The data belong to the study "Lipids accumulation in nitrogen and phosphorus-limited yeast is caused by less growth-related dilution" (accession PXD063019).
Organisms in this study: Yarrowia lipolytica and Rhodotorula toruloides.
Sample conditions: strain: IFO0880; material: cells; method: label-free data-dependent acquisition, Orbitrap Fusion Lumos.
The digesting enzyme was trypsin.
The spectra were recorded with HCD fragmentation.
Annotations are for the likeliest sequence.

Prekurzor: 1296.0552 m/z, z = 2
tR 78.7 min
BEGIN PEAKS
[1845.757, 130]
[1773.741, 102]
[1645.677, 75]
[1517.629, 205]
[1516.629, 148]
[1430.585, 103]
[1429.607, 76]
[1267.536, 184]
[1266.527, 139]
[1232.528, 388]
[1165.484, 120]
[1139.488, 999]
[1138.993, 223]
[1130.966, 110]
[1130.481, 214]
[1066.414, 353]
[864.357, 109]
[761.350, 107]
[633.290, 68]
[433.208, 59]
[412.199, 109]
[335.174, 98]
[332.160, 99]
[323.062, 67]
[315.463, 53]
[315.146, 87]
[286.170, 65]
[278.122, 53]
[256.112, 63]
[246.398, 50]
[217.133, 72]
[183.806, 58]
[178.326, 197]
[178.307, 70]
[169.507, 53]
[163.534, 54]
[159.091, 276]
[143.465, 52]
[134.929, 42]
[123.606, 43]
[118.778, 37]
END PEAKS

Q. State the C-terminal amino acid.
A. Lysine, i.e. K.

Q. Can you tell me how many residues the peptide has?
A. Residues: 23.

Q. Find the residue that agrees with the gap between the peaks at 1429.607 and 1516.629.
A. A gap of 87.022 fits serine (S), residue mass 87.032.

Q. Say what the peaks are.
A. {"335.174": "y3 +GMK", "864.357": "y7", "1066.414": "y9 +SD", "1165.484": "y10 +V", "1266.527": "y11 +T", "1429.607": "y12 +Y", "1516.629": "y13 +S", "1773.741": "y15 +EQ", "1138.993": "y20²⁺", "1267.536": "y22²⁺ +AW", "315.146": "b3 +GAW", "412.199": "b4 +P", "1130.481": "y20-NH3²⁺", "332.160": "internal PFS", "433.208": "internal PFST", "633.290": "internal PFSTAE", "159.091": "imm W", "1517.629": "y13 13C"}

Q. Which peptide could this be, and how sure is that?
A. GAWPFSTAEQSYTVSDC(nem)TAEGMK [0.99]

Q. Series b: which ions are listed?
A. b3 and b4.